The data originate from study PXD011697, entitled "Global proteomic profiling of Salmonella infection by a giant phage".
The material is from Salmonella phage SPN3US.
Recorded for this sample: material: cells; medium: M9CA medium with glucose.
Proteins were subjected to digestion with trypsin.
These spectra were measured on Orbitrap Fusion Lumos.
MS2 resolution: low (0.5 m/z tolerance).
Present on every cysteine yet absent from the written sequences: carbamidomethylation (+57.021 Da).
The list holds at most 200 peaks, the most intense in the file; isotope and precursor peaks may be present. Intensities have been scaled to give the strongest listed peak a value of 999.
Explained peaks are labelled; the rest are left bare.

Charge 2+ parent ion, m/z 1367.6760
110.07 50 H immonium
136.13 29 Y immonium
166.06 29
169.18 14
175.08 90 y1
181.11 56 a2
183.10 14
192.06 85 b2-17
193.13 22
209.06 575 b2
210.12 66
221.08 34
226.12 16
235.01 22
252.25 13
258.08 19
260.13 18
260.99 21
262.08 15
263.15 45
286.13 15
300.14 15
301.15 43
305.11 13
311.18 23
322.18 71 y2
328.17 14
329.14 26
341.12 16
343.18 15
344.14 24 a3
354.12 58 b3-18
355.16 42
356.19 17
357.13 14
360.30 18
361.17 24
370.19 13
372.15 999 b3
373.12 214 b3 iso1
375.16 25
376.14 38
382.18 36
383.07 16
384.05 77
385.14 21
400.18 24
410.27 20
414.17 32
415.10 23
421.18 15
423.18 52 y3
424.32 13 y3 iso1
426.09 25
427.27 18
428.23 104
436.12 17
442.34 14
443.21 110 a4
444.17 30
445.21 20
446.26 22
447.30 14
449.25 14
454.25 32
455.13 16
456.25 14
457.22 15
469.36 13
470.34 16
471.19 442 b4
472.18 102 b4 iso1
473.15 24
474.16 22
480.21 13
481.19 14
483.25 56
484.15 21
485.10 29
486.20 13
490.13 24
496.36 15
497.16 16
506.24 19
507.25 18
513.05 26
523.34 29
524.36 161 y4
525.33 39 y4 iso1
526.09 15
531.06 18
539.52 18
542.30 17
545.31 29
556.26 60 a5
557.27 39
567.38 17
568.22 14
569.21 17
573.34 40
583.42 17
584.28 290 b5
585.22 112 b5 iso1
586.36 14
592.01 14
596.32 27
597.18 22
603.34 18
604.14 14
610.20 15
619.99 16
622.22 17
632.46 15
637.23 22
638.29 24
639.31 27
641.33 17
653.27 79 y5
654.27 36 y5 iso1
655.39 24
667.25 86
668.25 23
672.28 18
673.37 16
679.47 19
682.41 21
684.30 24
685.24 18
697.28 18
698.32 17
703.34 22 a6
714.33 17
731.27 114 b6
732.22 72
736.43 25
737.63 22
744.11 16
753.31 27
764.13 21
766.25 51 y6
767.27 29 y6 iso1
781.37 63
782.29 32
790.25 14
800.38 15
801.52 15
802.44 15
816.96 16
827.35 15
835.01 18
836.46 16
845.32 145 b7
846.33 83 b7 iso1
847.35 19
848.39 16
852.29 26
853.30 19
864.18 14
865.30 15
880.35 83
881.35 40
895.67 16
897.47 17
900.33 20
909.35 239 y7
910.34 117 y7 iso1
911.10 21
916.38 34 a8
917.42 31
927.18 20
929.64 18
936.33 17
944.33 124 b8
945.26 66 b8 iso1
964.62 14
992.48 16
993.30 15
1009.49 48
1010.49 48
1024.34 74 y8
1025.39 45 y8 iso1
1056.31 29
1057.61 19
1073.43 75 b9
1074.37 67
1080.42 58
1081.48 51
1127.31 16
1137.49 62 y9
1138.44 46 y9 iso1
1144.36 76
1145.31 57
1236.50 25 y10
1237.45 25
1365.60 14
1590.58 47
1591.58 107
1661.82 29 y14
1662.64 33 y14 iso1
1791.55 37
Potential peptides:
  AHYVLM(ox)NVEAPQEVIDE(me)LETTFR - fair
  AHYVLM(ox)NVEAPQEVIDELE(me)TTFR - speculative
Positional isomers that this scan does not fully resolve.
Observed mass: 2733.337 Da